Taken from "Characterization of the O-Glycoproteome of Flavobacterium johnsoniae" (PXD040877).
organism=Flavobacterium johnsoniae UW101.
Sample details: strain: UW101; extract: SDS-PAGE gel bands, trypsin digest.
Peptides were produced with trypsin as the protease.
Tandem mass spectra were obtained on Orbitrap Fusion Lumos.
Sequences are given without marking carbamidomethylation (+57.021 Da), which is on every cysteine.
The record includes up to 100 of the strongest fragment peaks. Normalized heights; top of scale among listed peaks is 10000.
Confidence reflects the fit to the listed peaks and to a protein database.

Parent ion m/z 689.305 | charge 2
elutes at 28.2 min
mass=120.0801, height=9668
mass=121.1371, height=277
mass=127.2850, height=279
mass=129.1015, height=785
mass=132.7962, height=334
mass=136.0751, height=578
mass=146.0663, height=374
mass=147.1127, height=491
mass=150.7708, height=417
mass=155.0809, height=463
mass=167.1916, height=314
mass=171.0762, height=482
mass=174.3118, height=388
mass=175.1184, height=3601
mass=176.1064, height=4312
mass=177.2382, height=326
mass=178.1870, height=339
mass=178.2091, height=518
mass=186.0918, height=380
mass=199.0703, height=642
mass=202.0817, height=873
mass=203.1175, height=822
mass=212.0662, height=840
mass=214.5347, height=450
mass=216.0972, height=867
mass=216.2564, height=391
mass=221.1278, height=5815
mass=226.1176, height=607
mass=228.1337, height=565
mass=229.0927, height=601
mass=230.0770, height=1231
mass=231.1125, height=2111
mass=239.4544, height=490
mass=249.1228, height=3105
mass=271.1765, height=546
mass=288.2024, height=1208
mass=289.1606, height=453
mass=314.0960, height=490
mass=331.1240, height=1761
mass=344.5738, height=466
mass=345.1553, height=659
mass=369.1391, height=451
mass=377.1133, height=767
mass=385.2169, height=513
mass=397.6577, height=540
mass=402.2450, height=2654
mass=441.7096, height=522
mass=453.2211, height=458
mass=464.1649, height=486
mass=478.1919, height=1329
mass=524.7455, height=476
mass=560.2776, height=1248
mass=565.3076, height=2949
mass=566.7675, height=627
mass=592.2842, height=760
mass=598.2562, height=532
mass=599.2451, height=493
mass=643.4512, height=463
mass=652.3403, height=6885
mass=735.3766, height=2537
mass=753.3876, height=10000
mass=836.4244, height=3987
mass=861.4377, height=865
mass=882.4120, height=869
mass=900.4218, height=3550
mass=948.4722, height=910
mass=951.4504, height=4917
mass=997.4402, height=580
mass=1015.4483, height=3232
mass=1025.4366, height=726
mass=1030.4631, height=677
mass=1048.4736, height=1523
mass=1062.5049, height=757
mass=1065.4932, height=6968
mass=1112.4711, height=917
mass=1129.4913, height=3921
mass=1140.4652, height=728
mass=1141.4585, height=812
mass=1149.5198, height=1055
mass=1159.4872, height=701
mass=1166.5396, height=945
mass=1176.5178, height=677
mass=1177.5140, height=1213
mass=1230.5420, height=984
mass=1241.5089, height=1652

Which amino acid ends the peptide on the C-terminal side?
R = arginine.

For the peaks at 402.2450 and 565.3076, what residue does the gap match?
The difference is 163.0626, which corresponds to tyrosine (Y), residue mass 163.0633.

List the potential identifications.
#1 FTNDM[Oxidation]TSYNIR (0.99)

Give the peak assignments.
175.1184 (y1) | 288.2024 (y2) | 402.2450 (y3) | 565.3076 (y4) | 652.3403 (y5) | 753.3876 (y6) | 900.4218 (y7) | 1015.4483 (y8) | 1129.4913 (y9) | 1230.5420 (y10) | 249.1228 (b2) | 478.1919 (b4) | 271.1765 (y2-NH3) | 385.2169 (y3-NH3) | 735.3766 (y6-H2O) | 836.4244 (y7-CH4SO) | 882.4120 (y7-H2O) | 441.7096 (y7-H2O++) | 951.4504 (y8-CH4SO) | 997.4402 (y8-H2O) | 1065.4932 (y9-CH4SO) | 1112.4711 (y9-NH3) | 1166.5396 (y10-CH4SO) | 231.1125 (b2-H2O) | 345.1553 (b3-H2O) | 221.1278 (a2) | 202.0817 (ND-CO internal) | 216.0972 (TN internal) | 228.1337 (NI internal) | 230.0770 (ND internal) | 331.1240 (TND internal) | 377.1133 (NDM[Oxidation] internal) | 120.0801 (imm(F)) | 136.0751 (imm(Y))